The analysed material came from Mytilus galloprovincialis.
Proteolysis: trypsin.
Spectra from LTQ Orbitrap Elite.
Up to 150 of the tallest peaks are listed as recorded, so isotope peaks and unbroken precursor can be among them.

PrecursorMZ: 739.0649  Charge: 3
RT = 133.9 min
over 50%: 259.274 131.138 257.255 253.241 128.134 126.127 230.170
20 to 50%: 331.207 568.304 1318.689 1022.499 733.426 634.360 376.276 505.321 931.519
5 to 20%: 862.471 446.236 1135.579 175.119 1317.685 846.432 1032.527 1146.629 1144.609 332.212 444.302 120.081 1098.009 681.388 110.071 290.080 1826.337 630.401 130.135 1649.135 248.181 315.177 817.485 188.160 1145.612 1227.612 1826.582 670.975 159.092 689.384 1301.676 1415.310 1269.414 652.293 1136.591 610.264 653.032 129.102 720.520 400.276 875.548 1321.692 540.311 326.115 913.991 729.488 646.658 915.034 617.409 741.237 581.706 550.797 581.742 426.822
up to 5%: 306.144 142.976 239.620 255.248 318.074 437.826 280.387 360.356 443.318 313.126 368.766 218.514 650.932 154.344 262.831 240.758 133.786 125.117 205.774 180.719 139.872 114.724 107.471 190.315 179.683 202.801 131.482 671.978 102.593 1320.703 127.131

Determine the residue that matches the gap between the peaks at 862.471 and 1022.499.
Peak-to-peak difference 160.028; matches cysteine (C) with carbamidomethylation, residue mass 160.031.

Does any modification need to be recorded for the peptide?
Yes. Modification list: a TMT 6/10/11-plex tag on the N-terminus, carbamidomethylation on C10 and a TMT 6/10/11-plex tag on K15.

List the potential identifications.
[TMT6plex]-NSHLTNALLC[Carbamidomethyl]EVEEK[TMT6plex], probability 99%

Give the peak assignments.
| m/z | ion |
|---|---|
| 110.071 | immonium H |
| 126.127 | reporter ion |
| 127.131 | reporter ion |
| 128.134 | reporter ion |
| 130.135 | reporter ion |
| 131.138 | reporter ion |
| 230.170 | tag ion |
| 376.276 | y1 |
| 505.321 | y2 |
| 540.311 | a3 |
| 568.304 | b3 |
| 634.360 | y3 |
| 681.388 | b4 |
| 733.426 | y4 |
| 862.471 | y5 |
| 1022.499 | y6 |
| 1135.579 | y7 |
| 1136.591 | y7 13C |

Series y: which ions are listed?
y1, y2, y3, y4, y5, y6 and y7.

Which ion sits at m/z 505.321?
The annotation at m/z 505.321 is y2, which stands for the last 2 residues (EK), charge 1+.

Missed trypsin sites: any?
The peptide contains none.

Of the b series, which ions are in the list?
b3 and b4.